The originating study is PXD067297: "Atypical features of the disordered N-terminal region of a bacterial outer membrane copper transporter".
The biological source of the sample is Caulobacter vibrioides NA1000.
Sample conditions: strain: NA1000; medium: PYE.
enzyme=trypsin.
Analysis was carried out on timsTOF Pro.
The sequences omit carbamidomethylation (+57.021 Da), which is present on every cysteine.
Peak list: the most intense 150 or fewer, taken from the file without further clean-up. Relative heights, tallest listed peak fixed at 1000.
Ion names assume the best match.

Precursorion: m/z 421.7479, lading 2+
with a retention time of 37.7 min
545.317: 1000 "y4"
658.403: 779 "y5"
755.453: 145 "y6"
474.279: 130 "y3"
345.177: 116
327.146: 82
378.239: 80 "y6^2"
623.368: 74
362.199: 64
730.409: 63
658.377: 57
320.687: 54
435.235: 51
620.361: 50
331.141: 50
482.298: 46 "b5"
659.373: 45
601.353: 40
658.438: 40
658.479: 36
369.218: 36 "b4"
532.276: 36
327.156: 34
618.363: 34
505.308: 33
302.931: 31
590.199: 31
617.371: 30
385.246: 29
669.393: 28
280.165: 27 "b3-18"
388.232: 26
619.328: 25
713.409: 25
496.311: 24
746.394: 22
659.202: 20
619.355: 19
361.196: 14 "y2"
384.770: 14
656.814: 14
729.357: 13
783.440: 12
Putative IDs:
1. SPLALWR - 98%
Molecular formula: C40H63N11O9
Precursor mass error: +0.3 ppm
Intensity explained: 63%
Bonds covered: 5 of 6
Taxon: Caulobacter vibrioides
Neutral mass: 841.481 Da
Order not shown by the fragments: W6-R7